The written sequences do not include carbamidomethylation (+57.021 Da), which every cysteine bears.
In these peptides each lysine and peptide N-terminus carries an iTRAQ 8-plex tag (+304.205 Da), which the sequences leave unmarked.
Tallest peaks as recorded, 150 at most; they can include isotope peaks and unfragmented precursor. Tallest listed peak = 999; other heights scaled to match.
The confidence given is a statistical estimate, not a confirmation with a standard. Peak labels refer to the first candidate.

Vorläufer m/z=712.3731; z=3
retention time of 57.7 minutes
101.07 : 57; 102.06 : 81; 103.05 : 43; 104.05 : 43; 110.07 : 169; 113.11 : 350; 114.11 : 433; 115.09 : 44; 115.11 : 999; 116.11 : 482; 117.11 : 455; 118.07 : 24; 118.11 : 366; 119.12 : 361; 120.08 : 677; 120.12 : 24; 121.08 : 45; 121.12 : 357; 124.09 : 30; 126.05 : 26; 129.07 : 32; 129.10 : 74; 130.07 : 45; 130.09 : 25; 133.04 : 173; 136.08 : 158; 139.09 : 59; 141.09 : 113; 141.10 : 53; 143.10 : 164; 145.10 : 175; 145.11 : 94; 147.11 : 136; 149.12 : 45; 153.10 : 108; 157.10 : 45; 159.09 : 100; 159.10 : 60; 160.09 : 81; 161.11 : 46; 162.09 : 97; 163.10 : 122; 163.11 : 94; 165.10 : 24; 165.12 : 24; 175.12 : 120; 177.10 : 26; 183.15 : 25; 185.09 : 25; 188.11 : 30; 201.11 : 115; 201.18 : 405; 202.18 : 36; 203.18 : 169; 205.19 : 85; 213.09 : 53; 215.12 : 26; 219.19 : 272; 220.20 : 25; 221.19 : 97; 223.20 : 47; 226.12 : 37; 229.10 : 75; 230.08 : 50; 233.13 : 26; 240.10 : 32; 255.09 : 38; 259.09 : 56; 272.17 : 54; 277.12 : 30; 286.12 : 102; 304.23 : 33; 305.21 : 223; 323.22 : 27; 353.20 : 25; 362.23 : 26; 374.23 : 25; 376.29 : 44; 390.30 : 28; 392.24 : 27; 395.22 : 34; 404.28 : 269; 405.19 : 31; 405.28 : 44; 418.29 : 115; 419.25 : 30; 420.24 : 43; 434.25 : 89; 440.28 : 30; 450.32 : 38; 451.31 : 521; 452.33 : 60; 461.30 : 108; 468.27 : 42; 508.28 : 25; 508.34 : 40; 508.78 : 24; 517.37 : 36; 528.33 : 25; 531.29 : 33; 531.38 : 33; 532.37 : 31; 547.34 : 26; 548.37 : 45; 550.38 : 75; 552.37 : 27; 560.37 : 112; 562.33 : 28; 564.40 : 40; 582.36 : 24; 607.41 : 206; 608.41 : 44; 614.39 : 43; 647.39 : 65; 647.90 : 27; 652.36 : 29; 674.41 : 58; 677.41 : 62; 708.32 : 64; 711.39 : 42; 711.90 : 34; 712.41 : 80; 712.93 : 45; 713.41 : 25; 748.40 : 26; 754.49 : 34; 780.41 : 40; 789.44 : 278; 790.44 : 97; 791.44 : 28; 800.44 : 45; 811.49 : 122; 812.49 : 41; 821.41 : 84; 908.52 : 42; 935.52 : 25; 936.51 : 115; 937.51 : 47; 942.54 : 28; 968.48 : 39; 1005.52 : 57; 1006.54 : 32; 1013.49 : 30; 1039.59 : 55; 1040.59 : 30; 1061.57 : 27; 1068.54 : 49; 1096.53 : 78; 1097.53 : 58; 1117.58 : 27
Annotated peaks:
- y1, 451.31
- y2, 550.38
- y3, 607.41
- y5, 811.49
- y6, 942.54
- y7, 1039.59
- b1, 404.28
- b2, 461.30
- b3, 560.37
- b4, 674.41
- b5, 789.44
- b6, 936.51
- b7, 1096.53
- a1, 376.29
- a3, 532.37
- a7, 1068.54
- int PMG, 286.12
- imm. M, 104.05
- imm. C(cam), 133.04
- whole tag, 305.21
- tag reporter, 113.11
- tag reporter, 114.11
- tag reporter, 115.11
- tag reporter, 116.11
- tag reporter, 117.11
- tag reporter, 118.11
- tag reporter, 119.12
- tag reporter, 120.12
- tag reporter, 121.12
- y3 13C, 608.41
- b5 13C, 790.44
- b5 13C2, 791.44
- y5 13C, 812.49
- b6 13C, 937.51
- y7 13C, 1040.59
- b7 13C, 1097.53
Shortlist: {"VGVNDFCPMGFGVK": "almost certain"}
Mods: only the fixed ones
Elemental formula: C82[13C]14H151N23[15N]2O25S2
Calculated mass: 2134.1165 Da
Bonds covered: 12 of 13
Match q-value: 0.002
Protein: Biglycan (BGN, P21810)
Position in protein: 315-328
Species: Homo sapiens
Residues whose order the peaks leave open: G10-F11

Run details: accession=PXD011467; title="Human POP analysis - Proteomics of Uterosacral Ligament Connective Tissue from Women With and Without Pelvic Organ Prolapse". The analysed material came from Homo sapiens. The sample: material: uterosacral ligament connective tissue. The proteins had been digested by trypsin. Acquisition was done on Q Exactive.